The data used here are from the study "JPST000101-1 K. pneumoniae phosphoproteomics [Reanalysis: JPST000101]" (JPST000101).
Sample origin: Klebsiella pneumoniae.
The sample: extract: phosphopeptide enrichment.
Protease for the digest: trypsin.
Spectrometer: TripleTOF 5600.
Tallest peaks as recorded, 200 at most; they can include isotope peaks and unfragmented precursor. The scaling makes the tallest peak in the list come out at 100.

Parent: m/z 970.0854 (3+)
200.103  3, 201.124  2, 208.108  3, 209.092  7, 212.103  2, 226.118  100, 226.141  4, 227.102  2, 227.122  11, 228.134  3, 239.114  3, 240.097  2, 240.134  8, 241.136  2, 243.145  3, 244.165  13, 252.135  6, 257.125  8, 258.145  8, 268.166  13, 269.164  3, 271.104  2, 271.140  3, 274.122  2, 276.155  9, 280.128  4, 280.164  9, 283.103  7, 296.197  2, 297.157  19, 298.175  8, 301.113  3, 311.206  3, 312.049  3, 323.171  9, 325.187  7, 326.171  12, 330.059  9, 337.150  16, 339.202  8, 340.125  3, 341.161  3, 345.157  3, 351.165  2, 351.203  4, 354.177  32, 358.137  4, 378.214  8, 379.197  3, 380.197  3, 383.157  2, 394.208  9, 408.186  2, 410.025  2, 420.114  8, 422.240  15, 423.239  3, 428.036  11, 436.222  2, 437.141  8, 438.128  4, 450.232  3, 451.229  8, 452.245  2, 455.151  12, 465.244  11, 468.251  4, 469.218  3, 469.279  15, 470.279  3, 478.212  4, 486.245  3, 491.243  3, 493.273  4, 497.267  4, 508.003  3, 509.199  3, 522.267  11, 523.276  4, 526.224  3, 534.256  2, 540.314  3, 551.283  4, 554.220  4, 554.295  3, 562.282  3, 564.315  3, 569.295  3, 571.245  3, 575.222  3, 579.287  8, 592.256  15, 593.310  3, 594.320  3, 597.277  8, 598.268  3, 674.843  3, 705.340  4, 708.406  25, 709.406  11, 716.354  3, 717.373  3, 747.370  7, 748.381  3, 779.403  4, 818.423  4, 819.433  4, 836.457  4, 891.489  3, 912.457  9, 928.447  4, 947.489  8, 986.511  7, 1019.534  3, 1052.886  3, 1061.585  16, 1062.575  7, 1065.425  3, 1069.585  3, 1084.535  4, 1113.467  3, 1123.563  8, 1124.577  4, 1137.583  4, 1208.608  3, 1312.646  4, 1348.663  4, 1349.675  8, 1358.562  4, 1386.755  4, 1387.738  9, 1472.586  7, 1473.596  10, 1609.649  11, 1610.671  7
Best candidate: DGQGNVLSGDAWVHNSENC[Carbamidomethyl]YINSDEK
Assignment confidence: fairly high, 90%
PTMs: carbamidomethylation on C19 | Molecular formula: C120H178N36O47S | Precursor mass error: -0.8 ppm | Explained intensity: 12% | Measured neutral mass: 2907.234 Da | Residues whose order the peaks leave open: D1-Q3, N5-V6, L7-V13, S16-Y20, S23-D24, E25-K26
What each peak is: y2-18 258.15, y2 276.16, b3-18 283.10, b3 301.11, b4-18 340.13, b4 358.14, b5-17 455.15, y4 478.21, b6-17 554.22, b6 571.25, y5 592.26, y6 705.34, y11 1358.56, y12 1472.59, y12 13C 1473.60, y13 1609.65